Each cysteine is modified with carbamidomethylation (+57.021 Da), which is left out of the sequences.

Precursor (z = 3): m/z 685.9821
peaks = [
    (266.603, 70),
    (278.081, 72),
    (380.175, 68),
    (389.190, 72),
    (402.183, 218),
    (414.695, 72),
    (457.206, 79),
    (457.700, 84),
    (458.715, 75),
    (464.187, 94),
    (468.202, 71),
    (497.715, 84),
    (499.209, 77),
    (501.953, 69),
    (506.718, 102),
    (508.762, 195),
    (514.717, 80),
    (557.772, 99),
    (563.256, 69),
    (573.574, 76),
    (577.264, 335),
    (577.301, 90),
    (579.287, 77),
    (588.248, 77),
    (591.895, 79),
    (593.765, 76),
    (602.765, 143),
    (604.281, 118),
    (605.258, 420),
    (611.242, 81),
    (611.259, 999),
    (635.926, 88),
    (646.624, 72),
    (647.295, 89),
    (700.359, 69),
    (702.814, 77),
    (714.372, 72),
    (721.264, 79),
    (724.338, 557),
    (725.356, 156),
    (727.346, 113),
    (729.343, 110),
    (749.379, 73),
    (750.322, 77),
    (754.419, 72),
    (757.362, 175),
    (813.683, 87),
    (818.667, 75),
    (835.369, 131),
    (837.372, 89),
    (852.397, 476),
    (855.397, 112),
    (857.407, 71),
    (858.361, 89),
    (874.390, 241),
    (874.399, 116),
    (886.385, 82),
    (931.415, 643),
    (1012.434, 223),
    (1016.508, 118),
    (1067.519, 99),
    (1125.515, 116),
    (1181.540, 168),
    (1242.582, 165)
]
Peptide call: CAVHHPTAGLCQLFECR [high]
Modified residues: only the fixed ones
Chemical formula: C86H134N28O25S3
Calculated monoisotopic mass: 2054.9237 Da
Intensity explained: 53%
Bond coverage: 10 of 16
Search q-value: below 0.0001
Residues whose order the peaks leave open: C1-H4, P6-T7, E15-R17
Assigned peaks:
* 464.19 = y3
* 611.26 = y4
* 724.34 = y5
* 852.40 = y6
* 1012.43 = y7
* 506.72 = y7^2
* 1125.52 = y8
* 563.26 = y8^2
* 468.20 = b4
* 605.26 = b5
* 402.18 = b7^2
* 874.40 = b8
* 931.42 = b9
* 602.77 = b11^2
* 835.37 = y6-NH3
* 497.72 = y7-H2O^2
* 457.21 = b9-H2O^2
* 593.77 = b11-H2O^2
* 577.26 = a5

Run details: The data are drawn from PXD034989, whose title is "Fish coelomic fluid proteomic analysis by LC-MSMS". Protein digestion was performed with trypsin. Instrument for these spectra: timsTOF Pro.